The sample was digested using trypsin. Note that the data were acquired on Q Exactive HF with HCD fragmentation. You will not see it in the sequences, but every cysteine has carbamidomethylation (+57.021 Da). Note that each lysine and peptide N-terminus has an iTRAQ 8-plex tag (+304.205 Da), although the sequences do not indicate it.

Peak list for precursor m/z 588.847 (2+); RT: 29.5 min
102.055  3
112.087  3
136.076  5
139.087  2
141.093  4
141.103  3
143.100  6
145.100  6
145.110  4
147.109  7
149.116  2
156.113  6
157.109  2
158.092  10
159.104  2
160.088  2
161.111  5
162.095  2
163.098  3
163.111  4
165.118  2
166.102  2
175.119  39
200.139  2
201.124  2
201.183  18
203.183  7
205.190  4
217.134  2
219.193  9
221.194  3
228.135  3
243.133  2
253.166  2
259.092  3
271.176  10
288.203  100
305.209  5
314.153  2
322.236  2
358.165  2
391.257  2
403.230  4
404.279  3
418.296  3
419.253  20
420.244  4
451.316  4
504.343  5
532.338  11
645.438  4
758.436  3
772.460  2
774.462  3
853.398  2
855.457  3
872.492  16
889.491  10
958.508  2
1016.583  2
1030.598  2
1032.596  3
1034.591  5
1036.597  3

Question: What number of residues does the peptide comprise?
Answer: 7 residues long.

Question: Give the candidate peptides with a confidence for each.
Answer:
1. NLLEDLR (95%)

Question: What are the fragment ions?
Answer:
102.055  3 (E immonium)
112.087  3 (R-NH3 immonium)
136.076  5 (?)
139.087  2 (?)
141.093  4 (?)
141.103  3 (?)
143.100  6 (?)
145.100  6 (?)
145.110  4 (?)
147.109  7 (?)
149.116  2 (?)
156.113  6 (?)
157.109  2 (y1-H2O)
158.092  10 (y1-NH3)
159.104  2 (?)
160.088  2 (?)
161.111  5 (?)
162.095  2 (?)
163.098  3 (?)
163.111  4 (?)
165.118  2 (?)
166.102  2 (?)
175.119  39 (y1)
200.139  2 (?)
201.124  2 (?)
201.183  18 (?)
203.183  7 (?)
205.190  4 (?)
217.134  2 (?)
219.193  9 (?)
221.194  3 (?)
228.135  3 (?)
243.133  2 (int. LE)
253.166  2 (?)
259.092  3 (?)
271.176  10 (y2-NH3)
288.203  100 (y2)
305.209  5 (whole tag)
314.153  2 (?)
322.236  2 (?)
358.165  2 (?)
391.257  2 (a1)
403.230  4 (y3)
404.279  3 (?)
418.296  3 (?)
419.253  20 (b1)
420.244  4 (?)
451.316  4 (?)
504.343  5 (a2)
532.338  11 (b2)
645.438  4 (?)
758.436  3 (y6)
772.460  2 (?)
774.462  3 (b4)
853.398  2 (?)
855.457  3 (?)
872.492  16 (?)
889.491  10 (b5)
958.508  2 (?)
1016.583  2 (?)
1030.598  2 (?)
1032.596  3 (?)
1034.591  5 (?)
1036.597  3 (?)